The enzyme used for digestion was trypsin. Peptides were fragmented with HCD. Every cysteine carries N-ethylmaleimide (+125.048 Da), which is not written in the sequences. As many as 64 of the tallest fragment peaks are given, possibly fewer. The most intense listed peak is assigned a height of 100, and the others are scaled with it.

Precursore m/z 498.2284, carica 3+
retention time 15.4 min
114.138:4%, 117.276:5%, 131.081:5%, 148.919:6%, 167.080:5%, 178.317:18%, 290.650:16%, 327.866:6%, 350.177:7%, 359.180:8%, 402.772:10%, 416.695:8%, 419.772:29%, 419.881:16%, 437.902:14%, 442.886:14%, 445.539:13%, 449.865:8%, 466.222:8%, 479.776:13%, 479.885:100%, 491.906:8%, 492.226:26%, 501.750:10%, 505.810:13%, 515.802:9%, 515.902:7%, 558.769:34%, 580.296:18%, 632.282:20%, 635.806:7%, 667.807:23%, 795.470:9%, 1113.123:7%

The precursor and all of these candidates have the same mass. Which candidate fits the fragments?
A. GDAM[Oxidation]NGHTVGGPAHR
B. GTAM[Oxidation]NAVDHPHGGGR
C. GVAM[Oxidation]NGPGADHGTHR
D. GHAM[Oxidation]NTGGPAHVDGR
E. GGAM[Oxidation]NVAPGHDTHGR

B, which is GTAM[Oxidation]NAVDHPHGGGR. Matches (b and y ions) = 0 for A, 9 for B, 0 for C, 0 for D and 0 for E.

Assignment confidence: 0.99
Peak labels: 580.296 y6, 290.650 y6++, 359.180 y7++, 416.695 y8++, 466.222 y9++, 501.750 y10++, 558.769 y11++, 632.282 y12++, 667.807 y13++, 445.539 y13+++, 635.806 y13-CH4SO++, 131.081 a2, 492.226 p-H2O+++